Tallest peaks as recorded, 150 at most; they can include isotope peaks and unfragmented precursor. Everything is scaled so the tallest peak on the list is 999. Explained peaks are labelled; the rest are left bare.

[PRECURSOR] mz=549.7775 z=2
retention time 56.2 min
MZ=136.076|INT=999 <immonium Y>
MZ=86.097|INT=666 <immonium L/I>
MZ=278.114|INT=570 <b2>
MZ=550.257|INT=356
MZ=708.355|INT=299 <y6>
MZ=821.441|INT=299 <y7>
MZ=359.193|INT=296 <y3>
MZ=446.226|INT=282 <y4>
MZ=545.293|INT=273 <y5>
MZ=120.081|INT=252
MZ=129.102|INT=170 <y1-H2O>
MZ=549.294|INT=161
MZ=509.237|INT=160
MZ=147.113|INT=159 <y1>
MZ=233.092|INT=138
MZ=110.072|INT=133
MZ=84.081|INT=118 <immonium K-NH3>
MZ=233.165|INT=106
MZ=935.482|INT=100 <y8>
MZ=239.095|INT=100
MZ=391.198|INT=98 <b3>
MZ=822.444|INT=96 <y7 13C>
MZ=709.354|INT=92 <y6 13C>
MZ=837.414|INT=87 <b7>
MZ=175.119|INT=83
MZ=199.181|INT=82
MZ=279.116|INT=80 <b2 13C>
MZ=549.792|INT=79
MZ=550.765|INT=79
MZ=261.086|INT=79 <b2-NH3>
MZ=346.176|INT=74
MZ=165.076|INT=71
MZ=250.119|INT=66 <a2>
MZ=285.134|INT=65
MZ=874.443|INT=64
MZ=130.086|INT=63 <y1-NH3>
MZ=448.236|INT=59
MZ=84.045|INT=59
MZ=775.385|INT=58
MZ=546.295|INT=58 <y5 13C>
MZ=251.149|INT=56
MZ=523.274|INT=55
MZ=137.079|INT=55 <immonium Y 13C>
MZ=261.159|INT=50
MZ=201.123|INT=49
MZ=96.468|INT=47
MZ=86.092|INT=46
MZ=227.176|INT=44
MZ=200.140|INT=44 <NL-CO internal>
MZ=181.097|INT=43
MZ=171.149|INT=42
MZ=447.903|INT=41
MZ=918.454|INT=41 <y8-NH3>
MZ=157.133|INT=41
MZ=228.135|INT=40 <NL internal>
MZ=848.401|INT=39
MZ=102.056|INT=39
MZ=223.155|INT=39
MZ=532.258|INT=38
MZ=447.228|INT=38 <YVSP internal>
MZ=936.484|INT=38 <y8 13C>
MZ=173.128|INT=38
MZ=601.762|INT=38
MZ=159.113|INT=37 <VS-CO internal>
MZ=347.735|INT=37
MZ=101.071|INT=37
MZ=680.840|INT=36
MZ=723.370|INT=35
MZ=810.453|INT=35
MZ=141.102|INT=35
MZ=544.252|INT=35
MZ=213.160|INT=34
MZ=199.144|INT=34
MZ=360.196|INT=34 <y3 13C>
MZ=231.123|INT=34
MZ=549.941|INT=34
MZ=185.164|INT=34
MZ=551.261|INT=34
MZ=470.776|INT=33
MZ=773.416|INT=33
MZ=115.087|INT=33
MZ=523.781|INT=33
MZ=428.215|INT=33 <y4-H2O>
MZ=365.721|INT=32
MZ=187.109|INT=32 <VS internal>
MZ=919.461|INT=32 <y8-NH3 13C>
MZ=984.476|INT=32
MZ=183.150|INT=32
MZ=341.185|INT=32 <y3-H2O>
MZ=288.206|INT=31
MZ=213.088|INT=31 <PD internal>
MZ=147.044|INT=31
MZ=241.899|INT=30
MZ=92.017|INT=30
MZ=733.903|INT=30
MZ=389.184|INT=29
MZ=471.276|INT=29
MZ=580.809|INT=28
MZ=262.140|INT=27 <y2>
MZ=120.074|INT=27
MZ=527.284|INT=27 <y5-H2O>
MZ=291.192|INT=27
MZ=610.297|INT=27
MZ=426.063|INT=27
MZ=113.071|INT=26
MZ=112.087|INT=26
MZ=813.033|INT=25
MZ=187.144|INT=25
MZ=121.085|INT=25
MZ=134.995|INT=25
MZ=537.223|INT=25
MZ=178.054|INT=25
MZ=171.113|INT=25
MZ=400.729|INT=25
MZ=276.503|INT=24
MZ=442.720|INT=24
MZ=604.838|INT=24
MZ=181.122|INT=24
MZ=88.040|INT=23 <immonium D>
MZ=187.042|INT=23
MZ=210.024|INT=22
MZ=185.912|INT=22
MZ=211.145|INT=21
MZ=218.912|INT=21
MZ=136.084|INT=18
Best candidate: YNLYVSPDK
Certainty: very high, 99%
Formula: C51H75N11O16; Theoretical neutral mass: 1097.5393 Da; Mass error: +1.0 ppm; Intensity explained: 55%; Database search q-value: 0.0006; Organism: Pristionchus pacificus; Neutral mass: 1097.540 Da

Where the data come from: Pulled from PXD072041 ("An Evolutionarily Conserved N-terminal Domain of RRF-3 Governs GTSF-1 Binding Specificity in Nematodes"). Organisms in this study: Caenorhabditis briggsae and Pristionchus pacificus. The sample: material: whole animals (gravid adults); genotype: wild type; treatment: IgG control (rabbit IgG); time: adult; extract: immunoprecipitation. The digest was prepared with trypsin. Acquisition details: instrument Q Exactive Plus, fragmentation HCD.